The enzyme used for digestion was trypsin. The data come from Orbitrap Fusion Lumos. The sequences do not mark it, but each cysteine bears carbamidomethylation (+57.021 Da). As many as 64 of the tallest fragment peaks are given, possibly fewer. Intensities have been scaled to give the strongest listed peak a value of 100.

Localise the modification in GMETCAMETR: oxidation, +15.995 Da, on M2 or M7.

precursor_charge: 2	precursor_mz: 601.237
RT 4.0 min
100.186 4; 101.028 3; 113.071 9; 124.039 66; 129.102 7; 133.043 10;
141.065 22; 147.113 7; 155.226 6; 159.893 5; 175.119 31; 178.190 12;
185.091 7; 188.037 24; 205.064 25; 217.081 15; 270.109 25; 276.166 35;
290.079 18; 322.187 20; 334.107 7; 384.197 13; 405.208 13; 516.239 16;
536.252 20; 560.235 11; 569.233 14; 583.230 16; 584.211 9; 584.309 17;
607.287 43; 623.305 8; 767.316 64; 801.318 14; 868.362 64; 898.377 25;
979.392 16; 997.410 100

Localization to M2 is in line with y6 at 767.316, y7 at 868.362 and y8 at 997.410; localization to M7 is not. The modification lies on M2, hence GM(ox)ETCAMETR.

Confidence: very strong
Marked peaks:
C(cam) immonium	133.043
b2-CH4SO	141.065
y1	175.119
b2	205.064
b3-CH4SO	270.109
y2	276.166
b3	334.107
y3	405.208
y4	536.252
parent-CH4SO++	569.233
y5	607.287
y6	767.316
y7	868.362
y8-H2O	979.392
y8	997.410